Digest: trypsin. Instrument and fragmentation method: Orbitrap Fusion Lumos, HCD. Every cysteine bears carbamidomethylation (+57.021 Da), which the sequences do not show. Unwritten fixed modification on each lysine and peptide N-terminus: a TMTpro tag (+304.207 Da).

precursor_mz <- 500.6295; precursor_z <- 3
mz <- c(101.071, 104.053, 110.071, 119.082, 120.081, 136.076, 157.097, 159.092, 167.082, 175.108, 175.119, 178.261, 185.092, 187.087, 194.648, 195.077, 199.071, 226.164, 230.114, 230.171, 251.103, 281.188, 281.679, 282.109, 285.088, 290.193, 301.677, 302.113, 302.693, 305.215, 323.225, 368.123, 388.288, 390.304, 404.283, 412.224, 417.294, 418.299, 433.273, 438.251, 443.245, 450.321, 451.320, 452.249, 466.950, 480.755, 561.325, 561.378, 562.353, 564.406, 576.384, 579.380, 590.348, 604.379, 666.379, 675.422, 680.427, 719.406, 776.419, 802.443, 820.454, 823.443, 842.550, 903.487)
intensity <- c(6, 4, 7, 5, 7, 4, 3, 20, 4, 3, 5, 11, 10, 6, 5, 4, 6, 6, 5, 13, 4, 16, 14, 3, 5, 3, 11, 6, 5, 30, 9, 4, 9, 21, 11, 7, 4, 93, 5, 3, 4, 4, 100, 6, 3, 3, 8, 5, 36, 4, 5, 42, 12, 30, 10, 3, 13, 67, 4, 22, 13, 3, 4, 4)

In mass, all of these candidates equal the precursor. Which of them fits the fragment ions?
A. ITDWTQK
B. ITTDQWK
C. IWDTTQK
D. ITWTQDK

C fits best.

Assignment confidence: 99%
Interpreted peaks: 101.07 imm. Q | 159.09 imm. W | 226.16 y(1)²⁺ | 230.11 int TQ | 281.68 y(2)-NH3²⁺ | 290.19 y(2)²⁺ | 302.11 int WD | 305.22 cleaved tag | 390.30 a(1) | 418.30 b(1) | 451.32 y(1) | 562.35 y(2)-NH3 | 576.38 a(2) | 579.38 y(2) | 604.38 b(2) | 680.43 y(3) | 719.41 b(3) | 802.44 b(4)-H2O | 820.45 b(4) | 903.49 b(5)-H2O